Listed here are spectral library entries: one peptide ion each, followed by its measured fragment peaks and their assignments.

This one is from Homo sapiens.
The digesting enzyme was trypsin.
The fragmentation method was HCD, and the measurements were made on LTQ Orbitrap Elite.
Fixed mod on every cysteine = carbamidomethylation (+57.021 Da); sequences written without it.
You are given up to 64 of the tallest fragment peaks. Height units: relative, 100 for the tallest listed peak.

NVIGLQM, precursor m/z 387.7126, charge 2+
mz=127.086 ab=10
mz=133.031 ab=25
mz=143.118 ab=9 label=int(IG-CO)
mz=150.058 ab=68 label=y1
mz=167.082 ab=15
mz=168.069 ab=7
mz=169.098 ab=10
mz=171.113 ab=17 label=int(IG)
mz=186.123 ab=100 label=a2
mz=213.086 ab=16
mz=214.119 ab=56 label=b2
mz=260.106 ab=16 label=y2-H2O
mz=261.090 ab=25 label=y2-NH3
mz=285.153 ab=13
mz=299.175 ab=8
mz=327.202 ab=18 label=b3
mz=339.199 ab=9
mz=367.198 ab=9 label=b4-NH3
mz=384.225 ab=46 label=b4
mz=497.306 ab=11 label=b5
Estimated probability: 98%